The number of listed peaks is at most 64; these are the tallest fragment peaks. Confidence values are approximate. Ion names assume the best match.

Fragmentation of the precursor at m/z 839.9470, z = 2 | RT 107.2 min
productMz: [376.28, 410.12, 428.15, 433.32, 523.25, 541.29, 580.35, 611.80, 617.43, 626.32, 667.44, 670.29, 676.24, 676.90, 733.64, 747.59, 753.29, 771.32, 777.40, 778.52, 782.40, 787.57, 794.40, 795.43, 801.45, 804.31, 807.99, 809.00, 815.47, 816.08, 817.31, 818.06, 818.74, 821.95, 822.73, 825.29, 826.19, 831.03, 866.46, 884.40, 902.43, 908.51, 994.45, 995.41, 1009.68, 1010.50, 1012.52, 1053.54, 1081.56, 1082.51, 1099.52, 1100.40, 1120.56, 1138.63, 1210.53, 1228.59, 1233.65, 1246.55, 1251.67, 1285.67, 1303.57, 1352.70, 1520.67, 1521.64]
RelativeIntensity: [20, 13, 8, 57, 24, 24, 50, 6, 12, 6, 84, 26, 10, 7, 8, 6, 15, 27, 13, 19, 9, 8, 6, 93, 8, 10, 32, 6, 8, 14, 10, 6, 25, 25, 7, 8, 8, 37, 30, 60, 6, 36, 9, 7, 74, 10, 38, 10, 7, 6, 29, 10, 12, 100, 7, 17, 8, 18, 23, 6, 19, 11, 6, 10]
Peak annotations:
y1 376.28
y2 433.32
y3 580.35
y4 667.44
y5 795.43
y6 908.51
y7 1009.68
y8 1138.63
y9 1251.67
y9++ 626.32
y10 1352.70
y10++ 676.90
y12++ 782.40
b4 428.15
b5 541.29
b6 670.29
b7 771.32
b8 884.40
b9 1012.52
b10 1099.52
b11 1246.55
b12 1303.57
y5-H2O 777.40
y8-H2O 1120.56
y9-H2O 1233.65
y9-H2O++ 617.43
b4-H2O 410.12
b5-H2O 523.25
b7-H2O 753.29
b8-H2O 866.46
b9-H2O 994.45
b10-H2O 1081.56
b11-H2O 1228.59
b12-H2O 1285.67
precursor-H2O++ 831.03
y7 isotope 1010.50
b10 isotope 1100.40
First choice: DPNTIETLQSFGK[TMT6plex] [99%]
Molecular formula: C71[13C]4H120N17[15N]O25
Calculated monoisotopic mass: 1677.8777 Da
Mass error: +1.1 ppm
Share of listed intensity explained: 79%
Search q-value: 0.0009
Source protein: Presequence protease, mitochondrial (PITRM1, Q5JRX3)
Location: 925-937

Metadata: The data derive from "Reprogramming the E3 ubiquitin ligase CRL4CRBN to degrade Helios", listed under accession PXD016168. Taxonomy: Homo sapiens. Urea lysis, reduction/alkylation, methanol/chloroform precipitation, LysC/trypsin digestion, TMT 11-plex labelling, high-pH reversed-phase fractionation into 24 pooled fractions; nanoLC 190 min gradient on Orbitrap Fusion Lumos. Enzymatic digestion was performed using trypsin. MS2 spectra: CID, acquired on Orbitrap Fusion Lumos. Fragment masses are of low resolution, good to about 0.5 m/z.